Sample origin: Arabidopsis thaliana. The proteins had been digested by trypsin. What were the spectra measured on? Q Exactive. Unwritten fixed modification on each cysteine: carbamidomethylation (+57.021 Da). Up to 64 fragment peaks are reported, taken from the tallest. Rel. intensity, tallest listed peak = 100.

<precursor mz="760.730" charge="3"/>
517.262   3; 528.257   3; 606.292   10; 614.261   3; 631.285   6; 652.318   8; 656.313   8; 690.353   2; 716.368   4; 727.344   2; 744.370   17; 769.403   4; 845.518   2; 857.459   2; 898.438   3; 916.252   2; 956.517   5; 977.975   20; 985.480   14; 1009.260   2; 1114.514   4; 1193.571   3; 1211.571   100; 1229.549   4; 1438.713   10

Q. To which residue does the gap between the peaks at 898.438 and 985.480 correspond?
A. The residue mass of serine (S) is 87.032, which matches the gap of 87.042.

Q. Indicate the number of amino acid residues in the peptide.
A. It has 19 residues.

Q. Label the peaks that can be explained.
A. 528.26 [y(4)], 656.31 [y(5) +Q], 769.40 [y(6) +I], 898.44 [y(7) +E], 985.48 [y(8) +S], 1114.51 [y(9) +E], 1211.57 [y(10) +P], 606.29 [y(10)^2], 1438.71 [y(12) +NI], 977.98 [y(16)^2], 652.32 [y(16)^3], 956.52 [b(8)], 1193.57 [y(10)-H2O], 631.29 [internal PQYQN], 744.37 [internal PQYQNI]

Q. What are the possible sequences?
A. LVLPQYQNIPESEIQESHR
Estimated probability: 99%